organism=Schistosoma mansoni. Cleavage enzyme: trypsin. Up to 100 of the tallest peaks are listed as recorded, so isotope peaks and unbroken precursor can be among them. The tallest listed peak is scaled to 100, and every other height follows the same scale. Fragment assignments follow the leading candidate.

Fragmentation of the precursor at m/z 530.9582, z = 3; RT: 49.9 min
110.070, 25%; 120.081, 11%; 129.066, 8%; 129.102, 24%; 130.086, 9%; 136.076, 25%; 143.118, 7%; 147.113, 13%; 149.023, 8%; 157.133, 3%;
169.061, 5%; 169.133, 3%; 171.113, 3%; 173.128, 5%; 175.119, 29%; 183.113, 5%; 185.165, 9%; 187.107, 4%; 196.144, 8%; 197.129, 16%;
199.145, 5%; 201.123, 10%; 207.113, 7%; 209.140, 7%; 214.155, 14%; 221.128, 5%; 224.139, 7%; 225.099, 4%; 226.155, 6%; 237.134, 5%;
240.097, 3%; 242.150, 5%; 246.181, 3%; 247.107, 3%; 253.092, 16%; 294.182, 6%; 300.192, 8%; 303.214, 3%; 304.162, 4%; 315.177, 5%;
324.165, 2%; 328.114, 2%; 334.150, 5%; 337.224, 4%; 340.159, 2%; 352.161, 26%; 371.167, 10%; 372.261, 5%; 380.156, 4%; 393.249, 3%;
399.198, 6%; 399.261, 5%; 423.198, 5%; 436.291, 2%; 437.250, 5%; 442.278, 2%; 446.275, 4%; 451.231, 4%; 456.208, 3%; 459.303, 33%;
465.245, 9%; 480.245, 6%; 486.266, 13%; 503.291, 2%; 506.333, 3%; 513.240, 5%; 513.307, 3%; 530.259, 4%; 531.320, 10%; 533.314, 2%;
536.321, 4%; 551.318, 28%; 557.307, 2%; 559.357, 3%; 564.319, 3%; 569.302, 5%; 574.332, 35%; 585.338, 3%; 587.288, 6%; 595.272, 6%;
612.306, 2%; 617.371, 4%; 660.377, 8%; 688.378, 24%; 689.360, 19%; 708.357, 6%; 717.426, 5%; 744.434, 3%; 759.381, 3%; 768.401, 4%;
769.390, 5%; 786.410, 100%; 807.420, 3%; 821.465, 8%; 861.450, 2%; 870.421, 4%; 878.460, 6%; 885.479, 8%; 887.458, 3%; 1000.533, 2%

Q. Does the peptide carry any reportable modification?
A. No reportable modification.

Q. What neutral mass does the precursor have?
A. 1589.853 Da, from (m/z − 1.00728) × 3.

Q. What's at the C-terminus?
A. R, arginine.

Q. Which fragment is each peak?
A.
- 175.119: y1
- 303.214: y2
- 459.303: y4
- 574.332: y5
- 689.360: y6
- 786.410: y7
- 885.479: y8
- 242.150: b2
- 442.278: y4-NH3
- 557.307: y5-NH3
- 768.401: y7-H2O
- 769.390: y7-NH3
- 224.139: b2-H2O
- 337.224: b3-H2O
- 436.291: b4-H2O
- 551.318: b5-H2O
- 688.378: b6-H2O
- 214.155: a2
- 169.133: internal VP-CO
- 197.129: internal VP
- 209.140: internal HV-CO
- 225.099: internal DH-CO
- 237.134: internal HV
- 253.092: internal DH
- 328.114: internal PDD
- 352.161: internal VDH
- 451.231: internal VDHV
- 465.245: internal IVDH
- 110.070: imm H

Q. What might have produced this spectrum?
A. {"QIIVDHVPDDGVKR": 0.99}

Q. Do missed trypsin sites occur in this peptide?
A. The sequence shows 1: after K13.

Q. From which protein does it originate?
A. Basement membrane-specific heparan sulfate proteoglycan core protein (A0A5K4F322), residues 376 to 389; number of other genes with the same peptide: 1.